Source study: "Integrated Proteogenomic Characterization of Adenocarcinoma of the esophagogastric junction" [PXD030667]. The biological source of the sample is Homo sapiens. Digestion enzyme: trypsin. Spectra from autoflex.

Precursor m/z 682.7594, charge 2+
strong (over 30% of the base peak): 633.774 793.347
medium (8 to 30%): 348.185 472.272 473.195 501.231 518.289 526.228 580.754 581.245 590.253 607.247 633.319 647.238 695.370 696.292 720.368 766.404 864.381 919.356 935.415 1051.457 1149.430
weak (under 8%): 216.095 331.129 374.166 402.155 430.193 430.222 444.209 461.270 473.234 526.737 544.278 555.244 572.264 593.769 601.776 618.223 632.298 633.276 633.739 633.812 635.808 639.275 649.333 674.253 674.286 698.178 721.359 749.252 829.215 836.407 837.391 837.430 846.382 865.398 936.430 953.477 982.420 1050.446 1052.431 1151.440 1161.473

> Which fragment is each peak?
- precursor-H3PO4++, 633.774
- y11-H3PO4++, 590.253
- y5, 518.289
- y7, 720.368
- b9-H3PO4, 919.356
- y10-H3PO4, 1051.457
- y3, 348.185
- y10-H3PO4++, 526.228
- y10, 1149.430
- y6, 649.333
- b2, 216.095
- b6-H2O, 698.178
- y9, 982.420
- precursor-NH3++, 674.253
- b6-H3PO4, 618.223
- y4, 461.270
- b7-H3PO4, 749.252
- y6-NH3, 632.298
- b7-H2O, 829.215

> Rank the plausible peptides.
SQS(+79.97)M(+15.99)DAMGLSNK
Est. probability: 99%

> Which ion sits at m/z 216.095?
The ion at m/z 216.095 is b2, corresponding to the first 2 residues (SQ), charge 1+.

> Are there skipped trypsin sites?
No site was missed.

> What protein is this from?
Rap1 GTPase-activating protein 1 (RAP1GAP, P47736), residues 439 to 450.

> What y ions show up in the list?
y3, y4, y5, y6, y7, y9 and y10.